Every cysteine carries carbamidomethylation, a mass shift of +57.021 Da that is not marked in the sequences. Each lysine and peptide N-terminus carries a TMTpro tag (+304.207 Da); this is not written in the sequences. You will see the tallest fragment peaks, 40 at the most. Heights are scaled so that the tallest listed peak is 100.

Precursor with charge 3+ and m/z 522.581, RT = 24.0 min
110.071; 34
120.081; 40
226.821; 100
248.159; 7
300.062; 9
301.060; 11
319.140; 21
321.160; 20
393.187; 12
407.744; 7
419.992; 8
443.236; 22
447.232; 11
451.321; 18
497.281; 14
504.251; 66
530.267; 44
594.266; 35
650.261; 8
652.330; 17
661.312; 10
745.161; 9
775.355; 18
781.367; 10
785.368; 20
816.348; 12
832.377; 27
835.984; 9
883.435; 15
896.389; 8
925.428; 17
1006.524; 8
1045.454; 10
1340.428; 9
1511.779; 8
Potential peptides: {"TDMESGHGGASGR": "very strong"}
Mods: only the fixed ones; Chemical formula: C55[13C]7H101N19[15N]2O24S; Calculated monoisotopic mass: 1564.7225 Da; Backbone bonds with an ion: 6 of 12; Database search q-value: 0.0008; Taxon: Bdellovibrio bacteriovorus; Measured neutral mass: 1564.721 Da; Residues the ladder does not order: T1-D2, S5-G6, G9-R13
Fragment assignments:
110.071,imm H
321.160,y7^2
393.187,y9^2
447.232,y5
504.251,y6
652.330,b3
781.367,b4
785.368,y9
925.428,b6
1045.454,y11

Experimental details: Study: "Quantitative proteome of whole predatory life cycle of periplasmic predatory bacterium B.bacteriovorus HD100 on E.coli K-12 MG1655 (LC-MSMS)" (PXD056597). The sample was prepared from Bdellovibrio bacteriovorus HD100. The sample: strain: HD100 and K-12 MG1655; material: cell pellet; genotype: wild type; medium: Ca/HEPES buffer. The enzyme used for digestion was trypsin. Tandem mass spectra were obtained on Orbitrap Fusion Lumos.